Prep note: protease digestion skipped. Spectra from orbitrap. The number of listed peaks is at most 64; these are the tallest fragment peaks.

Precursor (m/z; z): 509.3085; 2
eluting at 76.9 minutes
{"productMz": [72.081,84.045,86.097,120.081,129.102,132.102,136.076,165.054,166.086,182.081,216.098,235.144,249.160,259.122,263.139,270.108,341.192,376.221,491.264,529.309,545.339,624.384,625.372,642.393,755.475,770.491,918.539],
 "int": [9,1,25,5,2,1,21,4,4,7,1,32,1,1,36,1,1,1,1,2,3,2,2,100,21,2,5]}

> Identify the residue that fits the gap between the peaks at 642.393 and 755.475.
The peaks are 113.082 apart, matching leucine or isoleucine (L/I) with residue mass 113.084.

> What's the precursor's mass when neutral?
Applying (m/z − 1.00728) × 2 yields 1016.602 Da.

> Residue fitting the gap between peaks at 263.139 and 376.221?
The spacing of 113.082 matches leucine or isoleucine (L/I), whose residue mass is 113.084.

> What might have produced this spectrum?
VYIPSRVAL
Conf.: confident, 99%

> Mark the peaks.
y6 = 642.393 | b2 = 263.139 | a2 = 235.144 | immonium L/I = 86.097 | y7 = 755.475 | immonium Y = 136.076 | immonium V = 72.081 | y8 = 918.539 | y5 = 545.339 | y6-H2O = 624.384 | y6-NH3 = 625.372 | y1 = 132.102 | int(PSR) = 341.192 | b3 = 376.221

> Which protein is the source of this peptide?
1,4-alpha-glucan-branching enzyme (GBE1, Q04446), residues 685 to 693.

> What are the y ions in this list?
y1, y5, y6, y7 and y8.

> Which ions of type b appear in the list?
b2 and b3.